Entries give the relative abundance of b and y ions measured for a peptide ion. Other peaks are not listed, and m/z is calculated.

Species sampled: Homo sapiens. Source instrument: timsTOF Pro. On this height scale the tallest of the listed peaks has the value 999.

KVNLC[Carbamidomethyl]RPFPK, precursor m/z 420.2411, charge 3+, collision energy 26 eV
244.166|999 <y2>; 342.214|781 <b3>; 386.218|285 <b6²⁺>
391.234|114 <y3>; 402.713|62 <y6²⁺>; 434.745|248 <b7²⁺>
459.255|347 <y7²⁺>; 488.287|461 <y4>; 508.279|378 <b8²⁺>
516.276|362 <y8²⁺>; 565.811|751 <y9²⁺>; 615.328|52 <b5>
644.388|259 <y5>; 771.429|285 <b6>; 804.419|212 <y6>
917.503|248 <y7>; 1031.546|238 <y8>

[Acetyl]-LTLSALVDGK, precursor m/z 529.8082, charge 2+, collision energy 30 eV
204.134|912 <y2>; 257.150|309 <b2>; 319.161|617 <y3>
418.230|449 <y4>; 457.266|570 <b4>; 531.314|409 <y5>
602.351|248 <y6>; 689.383|999 <y7>; 802.467|899 <y8>
903.515|563 <y9>

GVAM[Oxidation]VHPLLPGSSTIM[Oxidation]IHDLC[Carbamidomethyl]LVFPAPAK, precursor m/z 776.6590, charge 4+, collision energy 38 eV
228.134|214 <b3>; 315.203|999 <y3>; 354.679|283 <b7²⁺>
375.170|288 <b4>; 386.240|414 <y4>; 411.221|446 <b8²⁺>
474.238|437 <b5>; 483.293|632 <y5>; 516.289|651 <b10²⁺>
558.318|349 <y10²⁺>; 588.316|130 <b12²⁺>; 611.297|520 <b6>
630.361|302 <y6>; 682.356|186 <b14²⁺>; 684.361|395 <y12²⁺>
708.350|270 <b7>; 729.429|242 <y7>; 814.420|205 <y14²⁺>
821.434|46 <b8>; 842.513|102 <y8>; 870.962|237 <y15²⁺>
921.486|414 <y16²⁺>; 934.518|479 <b9>; 965.002|251 <y17²⁺>
1002.544|246 <y9>; 1008.518|46 <y18²⁺>; 1037.029|358 <y19²⁺>
1051.542|125 <b20²⁺>; 1085.555|288 <y20²⁺>; 1131.558|181 <b21²⁺>
1188.100|121 <b22²⁺>; 1230.655|228 <y11>; 1237.634|270 <b23²⁺>
1367.714|158 <y12>

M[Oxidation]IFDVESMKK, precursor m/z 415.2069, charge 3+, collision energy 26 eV
247.144|294 <y4²⁺>; 261.127|483 <b2>; 275.208|526 <y2>
361.199|208 <y6²⁺>; 406.248|410 <y3>; 408.195|304 <b3>
493.280|999 <y4>; 523.222|174 <b4>; 622.323|309 <y5>
721.391|208 <y6>; 751.333|222 <b6>; 836.418|251 <y7>
983.487|174 <y8>

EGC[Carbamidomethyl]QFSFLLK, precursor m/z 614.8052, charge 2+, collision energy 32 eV
260.197|966 <y2>; 347.102|466 <b3>; 475.161|633 <b4>
520.349|932 <y4>; 607.381|350 <y5>; 754.450|999 <y6>
882.508|483 <y7>

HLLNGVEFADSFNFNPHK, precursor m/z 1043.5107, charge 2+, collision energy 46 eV
251.150|999 <b2>; 284.172|504 <y2>; 364.234|382 <b3>
381.224|659 <y3>; 478.277|197 <b4>; 495.267|222 <y4>
535.299|243 <b5>; 634.367|718 <b6>; 642.336|185 <y5>
756.379|155 <y6>; 763.410|399 <b7>; 903.447|193 <y7>
910.478|134 <b8>; 981.515|201 <b9>; 990.479|218 <y8>
1105.506|143 <y9>; 1176.543|122 <y10>; 1183.574|55 <b11>
1323.612|193 <y11>; 1444.686|218 <b13>; 1452.654|92 <y12>

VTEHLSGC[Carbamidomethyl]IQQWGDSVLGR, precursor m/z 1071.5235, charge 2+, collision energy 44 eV
232.140|597 <y2>; 345.224|458 <y3>; 444.293|777 <y4>
467.225|999 <b4>; 531.325|666 <y5>; 580.309|694 <b5>
667.341|680 <b6>; 703.373|402 <y7>; 724.362|527 <b7>
884.393|597 <b8>; 997.477|402 <b9>; 1125.536|749 <b10>
1145.570|319 <y10>; 1611.722|541 <b14>

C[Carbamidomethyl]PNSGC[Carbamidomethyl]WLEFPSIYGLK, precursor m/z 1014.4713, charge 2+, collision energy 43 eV
260.197|552 <y2>; 317.218|430 <y3>; 372.134|585 <b3>
459.166|349 <b4>; 480.282|479 <y4>; 516.187|999 <b5>
593.366|227 <y5>; 676.218|284 <b6>; 680.398|390 <y6>
777.451|894 <y7>; 862.297|406 <b7>; 924.519|593 <y8>
975.381|625 <b8>; 1053.562|300 <y9>; 1104.424|349 <b9>
1166.646|146 <y10>; 1251.492|81 <b10>; 1352.725|244 <y11>
1512.755|179 <y12>; 1548.661|81 <b13>

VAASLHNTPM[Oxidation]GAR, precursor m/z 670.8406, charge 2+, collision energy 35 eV
450.213|999 <y4>; 547.266|138 <y5>; 579.325|176 <b6>
648.313|578 <y6>; 693.368|207 <b7>; 762.356|459 <y7>
794.416|302 <b8>; 899.415|270 <y8>; 1012.499|276 <y9>
1166.562|88 <b12>; 1170.568|509 <y11>

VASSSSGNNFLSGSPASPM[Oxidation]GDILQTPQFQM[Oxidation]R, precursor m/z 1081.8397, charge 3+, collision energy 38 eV
411.700|718 <y6²⁺>; 450.213|627 <y3>; 462.224|127 <y7²⁺>
597.281|645 <y4>; 822.393|118 <y6>; 847.405|427 <y14²⁺>
890.921|581 <y15²⁺>; 923.440|608 <y7>; 951.417|91 <b10>
974.966|363 <y17²⁺>; 1046.993|91 <y19²⁺>; 1051.499|272 <y8>
1064.501|999 <b11>; 1090.509|445 <y20²⁺>; 1164.583|363 <y9>
1449.715|300 <y12>

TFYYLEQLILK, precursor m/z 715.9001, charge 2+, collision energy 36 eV
249.123|519 <b2>; 260.197|743 <y2>; 373.281|695 <y3>
412.187|527 <b3>; 486.365|639 <y4>; 614.424|663 <y5>
743.466|799 <y6>; 817.377|208 <b6>; 856.550|488 <y7>
1019.614|999 <y8>; 1182.677|536 <y9>; 1329.745|176 <y10>

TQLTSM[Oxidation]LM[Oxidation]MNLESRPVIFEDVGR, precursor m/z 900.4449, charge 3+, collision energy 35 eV
230.114|819 <b2>; 331.209|948 <y3>; 343.198|704 <b3>
444.245|871 <b4>; 446.236|512 <y4>; 722.347|845 <y6>
791.397|794 <b7>; 815.931|666 <y14²⁺>; 834.891|935 <b14²⁺>
881.451|692 <y15²⁺>; 883.418|128 <b15²⁺>; 938.432|717 <b8>
954.969|692 <y16²⁺>; 1011.511|730 <y17²⁺>; 1128.545|602 <y19²⁺>
1179.068|563 <y20²⁺>; 1183.516|154 <b10>; 1235.611|999 <y21²⁺>
1296.600|551 <b11>

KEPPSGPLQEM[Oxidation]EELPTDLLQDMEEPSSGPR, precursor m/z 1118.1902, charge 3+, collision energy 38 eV
329.193|356 <y3>; 416.225|363 <y4>; 495.221|528 <y9²⁺>
503.257|255 <y5>; 596.304|477 <b6>; 600.310|999 <y6>
616.764|312 <y11²⁺>; 673.306|732 <y12²⁺>; 729.353|388 <y7>
734.835|223 <b13²⁺>; 791.377|796 <b14²⁺>; 806.441|420 <b8>
858.395|191 <y8>; 886.412|471 <y16²⁺>; 934.499|134 <b9>
947.941|204 <b17²⁺>; 989.436|375 <y9>; 1007.475|763 <y18²⁺>
1061.025|331 <b19²⁺>; 1063.542|64 <b10>; 1104.463|248 <y10>
1125.054|83 <b20²⁺>; 1145.514|382 <y20²⁺>; 1182.567|337 <b21²⁺>
1232.521|185 <y11>; 1312.609|280 <b23²⁺>; 1345.605|210 <y12>
1377.130|458 <b24²⁺>; 1379.133|325 <y24²⁺>; 1468.662|134 <b13>
1499.686|375 <y27²⁺>; 1548.213|185 <y28²⁺>; 1573.716|159 <y14>
1581.746|395 <b14>

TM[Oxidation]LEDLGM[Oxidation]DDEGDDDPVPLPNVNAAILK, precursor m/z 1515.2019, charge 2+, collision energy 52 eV
444.318|881 <y4>; 491.217|705 <b4>; 515.355|397 <y5>
606.244|720 <b5>; 629.398|823 <y6>; 719.328|588 <b6>
776.349|338 <b7>; 842.509|720 <y8>; 939.562|999 <y9>
1038.412|632 <b9>; 1149.699|808 <y11>; 1282.481|646 <b11>